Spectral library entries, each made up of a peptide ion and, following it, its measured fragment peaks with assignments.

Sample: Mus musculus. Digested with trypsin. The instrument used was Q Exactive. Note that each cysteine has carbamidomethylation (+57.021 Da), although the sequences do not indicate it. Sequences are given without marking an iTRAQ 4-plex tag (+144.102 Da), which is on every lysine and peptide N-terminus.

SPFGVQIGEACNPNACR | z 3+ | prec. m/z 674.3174
101.071	17	immonium Q
102.055	9	immonium E
110.071	79	?
120.081	80	immonium F
133.043	17	immonium C(cam)
136.076	67	?
145.108	62	intact tag
145.114	9	?
158.092	11	y1-NH3
159.092	17	?
163.118	34	?
169.097	16	?
175.119	63	y1
183.149	14	?
187.071	10	?
212.103	11	?
216.146	10	?
228.182	17	?
232.141	17	b1
244.177	13	?
246.156	9	?
258.193	14	?
274.103	9	?
291.215	100	?
301.200	9	a2
344.205	10	?
362.251	9	?
374.213	11	?
388.267	20	?
390.283	13	?
401.288	16	?
404.232	11	?
417.246	9	?
417.307	13	?
426.247	46	?
465.286	21	?
468.793	26	?
473.250	9	?
482.790	29	?
507.290	29	?
533.284	63	b4
540.283	12	?
549.331	14	?
550.326	9	?
577.350	35	?
600.259	13	y5-NH3
604.358	10	a5
617.283	46	y5
622.317	10	?
630.369	9	?
632.353	35	b5
639.349	11	?
731.324	17	y6
760.411	45	b6
780.386	23	?
851.490	10	?
891.359	17	y7
893.470	9	?
929.564	15	?
962.389	16	y8
1082.511	9	?
1148.456	13	y10
1202.630	9	?
1203.654	11	?
Match probability: 99%

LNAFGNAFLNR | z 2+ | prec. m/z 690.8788
110.071	100	?
120.081	48	immonium F
136.076	13	?
145.108	68	intact tag
158.092	13	y1-NH3
167.093	10	?
175.119	69	y1
183.149	8	?
195.087	13	?
199.181	8	?
204.087	8	?
216.146	9	?
227.175	8	?
230.198	23	a1
246.127	16	?
258.193	35	b1
272.135	18	y2-NH3
274.122	10	?
289.162	8	y2
291.215	38	?
333.155	8	internal NAF
372.237	32	b2
378.247	8	?
385.219	8	y3-NH3
388.268	15	?
390.177	9	internal NAFG
394.704	24	?
402.246	10	y3
406.258	8	?
415.279	17	a3
416.262	17	?
433.274	9	?
443.274	43	b3
447.271	10	?
452.217	22	?
459.308	10	?
478.279	9	?
487.300	68	?
491.273	17	?
549.314	11	y4
558.260	44	?
562.347	10	a4
577.311	11	?
590.341	12	b4
591.366	8	?
600.384	28	?
620.351	10	y5
630.323	9	?
668.363	9	?
699.454	8	?
700.338	8	?
717.369	8	y6-NH3
734.395	8	y6
756.474	13	?
761.408	17	b6
791.417	50	y7
832.445	19	b7
938.485	50	y8
1009.522	43	y9
1106.544	14	y10-NH3
1123.564	76	y10
1134.536	8	?
1219.627	9	?
1236.649	87	?
Match probability: 99%

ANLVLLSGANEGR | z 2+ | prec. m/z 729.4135
110.071	13	?
120.080	6	?
136.076	14	?
145.108	47	intact tag
158.092	12	y1-NH3
163.119	6	?
169.133	6	?
175.119	50	y1
188.151	11	a1
215.113	6	y2-NH3
216.146	18	b1
218.162	6	?
228.182	8	?
232.140	33	y2
244.092	7	internal NE
246.156	10	?
264.183	6	?
291.215	61	?
292.177	11	?
326.170	5	?
330.189	59	b2
344.127	5	?
359.239	5	?
361.183	7	y3
388.267	8	?
390.283	16	?
404.299	5	?
415.278	66	a3
422.256	6	?
430.240	7	?
443.273	100	b3
446.236	9	?
458.200	8	y4-NH3
461.321	11	?
475.226	7	y4
487.263	6	?
499.300	5	?
514.347	12	a4
542.341	46	b4
545.289	5	?
590.362	6	?
603.284	17	y6
612.299	6	?
616.327	6	?
655.427	18	b5
671.316	23	?
690.316	46	y7
698.331	5	?
757.457	5	?
786.484	25	?
803.399	51	y8
841.408	6	?
916.484	87	y9
1001.434	8	?
1015.552	61	y10
1027.495	6	?
1098.541	5	?
1128.637	21	y11
1185.623	5	?
1242.680	24	y12
1312.660	10	?
1313.725	41	?
1314.614	8	?
1314.706	13	?
Match probability: 99%